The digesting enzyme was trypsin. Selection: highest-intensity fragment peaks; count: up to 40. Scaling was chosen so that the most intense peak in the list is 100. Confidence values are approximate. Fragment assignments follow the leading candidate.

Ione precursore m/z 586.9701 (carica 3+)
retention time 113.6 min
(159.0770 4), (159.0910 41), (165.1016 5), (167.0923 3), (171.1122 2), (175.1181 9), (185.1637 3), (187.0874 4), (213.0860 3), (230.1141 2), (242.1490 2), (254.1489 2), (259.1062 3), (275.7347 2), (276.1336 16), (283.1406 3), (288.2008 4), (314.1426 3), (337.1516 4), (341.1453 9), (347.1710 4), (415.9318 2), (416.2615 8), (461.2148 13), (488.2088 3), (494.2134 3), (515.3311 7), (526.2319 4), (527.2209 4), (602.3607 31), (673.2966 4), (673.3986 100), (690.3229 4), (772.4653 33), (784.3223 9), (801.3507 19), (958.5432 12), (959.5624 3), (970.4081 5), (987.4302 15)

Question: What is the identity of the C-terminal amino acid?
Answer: Arginine (R).

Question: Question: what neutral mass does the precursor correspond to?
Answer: The calculation (m/z − 1.00728) × 3 returns 1757.888 Da.

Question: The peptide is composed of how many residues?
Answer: 15 residues long.

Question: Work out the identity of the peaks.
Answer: 175.12 [y1 +R] | 288.20 [y2 +L] | 416.26 [y3 +Q] | 515.33 [y4 +V] | 602.36 [y5 +S] | 673.40 [y6 +A] | 772.47 [y7 +V] | 958.54 [y8 +W] | 276.13 [b2 +FQ] | 347.17 [b3 +A] | 461.21 [b4 +N] | 673.30 [b6 +PD] | 801.35 [b7 +Q] | 987.43 [b8 +W] | 259.11 [b2-NH3] | 784.32 [b7-NH3] | 970.41 [b8-NH3] | 159.08 [int AS] | 171.11 [int VA] | 213.09 [int PD] | 242.15 [int QL] | 283.14 [int ANP] | 314.14 [int QAN] | 341.15 [int PDQ] | 527.22 [int PDQW] | 159.09 [Imm-W]

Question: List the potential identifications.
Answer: FQANPDQWVASVQLR (99%)

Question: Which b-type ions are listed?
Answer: b2, b3, b4, b6, b7 and b8.

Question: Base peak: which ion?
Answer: m/z 673.3986 is identified as y6, representing the last 6 residues (ASVQLR), charge 1+.